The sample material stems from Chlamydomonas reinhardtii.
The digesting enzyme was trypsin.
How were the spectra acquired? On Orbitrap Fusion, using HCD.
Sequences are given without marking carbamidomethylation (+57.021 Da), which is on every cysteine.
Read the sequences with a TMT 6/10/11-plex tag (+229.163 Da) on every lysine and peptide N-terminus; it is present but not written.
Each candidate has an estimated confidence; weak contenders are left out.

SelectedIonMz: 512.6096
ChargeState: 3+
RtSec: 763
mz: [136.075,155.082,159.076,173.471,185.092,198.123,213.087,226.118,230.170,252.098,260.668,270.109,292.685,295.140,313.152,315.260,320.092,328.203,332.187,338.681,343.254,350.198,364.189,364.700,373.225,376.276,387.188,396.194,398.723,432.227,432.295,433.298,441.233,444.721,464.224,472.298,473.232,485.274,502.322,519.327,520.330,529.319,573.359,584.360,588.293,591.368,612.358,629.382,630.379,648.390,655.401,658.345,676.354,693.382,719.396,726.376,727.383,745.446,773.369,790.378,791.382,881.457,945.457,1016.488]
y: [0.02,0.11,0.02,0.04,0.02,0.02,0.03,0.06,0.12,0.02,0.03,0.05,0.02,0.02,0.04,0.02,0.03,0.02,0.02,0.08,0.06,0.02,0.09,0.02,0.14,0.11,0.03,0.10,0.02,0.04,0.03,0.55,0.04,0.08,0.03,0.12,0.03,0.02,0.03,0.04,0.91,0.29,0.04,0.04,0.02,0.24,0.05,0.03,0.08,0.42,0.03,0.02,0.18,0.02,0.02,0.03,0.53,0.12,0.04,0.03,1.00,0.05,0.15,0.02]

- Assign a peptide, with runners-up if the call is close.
  LEGM(ox)DPGASGK
ID confidence: 0.99

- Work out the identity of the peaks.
  791.382 b5; 520.330 y3; 433.298 y2; 727.383 b5-CH4SO; 648.390 y5; 529.319 b3; 591.368 y4; 676.354 b4; 945.457 b7; 373.225 y6²⁺; 745.446 y6; 472.298 b2; 230.170 tag ion; 376.276 y1; 155.082 internal PG; 630.379 y5-H2O; 226.118 internal PGA; 343.254 b1; 881.457 b7-CH4SO; 612.358 b4-CH4SO; 270.109 internal DPG; 573.359 y4-H2O; 313.152 internal PGAS; 773.369 b5-H2O; 502.322 y3-H2O; 213.087 internal DP; 260.668 y3²⁺; 320.092 internal GM(ox)D; 1016.488 b8; 315.260 a1; 185.092 internal DP-CO; 159.076 internal AS; 658.345 b4-H2O

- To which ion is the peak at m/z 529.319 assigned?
  m/z: 529.319 | Ion: b3 | Description: the first 3 residues (LEG), charge 1+

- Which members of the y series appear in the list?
  y1, y2, y3, y4, y5 and y6.

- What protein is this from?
  cGMP-dependent protein kinase (CL-PK2, Q9FXQ0), residues 357 to 367 (shared; other genes: 2).

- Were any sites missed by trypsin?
  It has none.